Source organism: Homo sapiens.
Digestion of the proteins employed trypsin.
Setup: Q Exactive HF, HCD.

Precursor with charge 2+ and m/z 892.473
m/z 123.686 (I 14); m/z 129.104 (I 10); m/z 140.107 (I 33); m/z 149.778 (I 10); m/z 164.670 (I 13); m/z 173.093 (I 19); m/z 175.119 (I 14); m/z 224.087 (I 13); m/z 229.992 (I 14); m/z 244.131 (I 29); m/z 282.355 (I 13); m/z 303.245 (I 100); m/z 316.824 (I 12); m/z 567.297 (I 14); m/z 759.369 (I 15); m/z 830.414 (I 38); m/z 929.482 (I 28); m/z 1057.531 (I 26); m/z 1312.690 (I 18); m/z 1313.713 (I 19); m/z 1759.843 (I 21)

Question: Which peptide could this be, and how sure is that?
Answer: TAAVEAK[Propionyl]QVAQQEAQR 0.90

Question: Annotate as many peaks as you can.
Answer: 173.09 [b2], 175.12 [y1], 244.13 [b3], 759.37 [y6], 830.41 [y7], 929.48 [y8], 1057.53 [y9], 1312.69 [y11]

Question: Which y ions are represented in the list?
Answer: y1, y6, y7, y8, y9 and y11.

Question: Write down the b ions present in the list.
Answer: b2 and b3.

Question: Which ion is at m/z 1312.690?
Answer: That's y11 at m/z 1312.690, in other words the last 11 residues (AKQVAQQEAQR), charge 1+.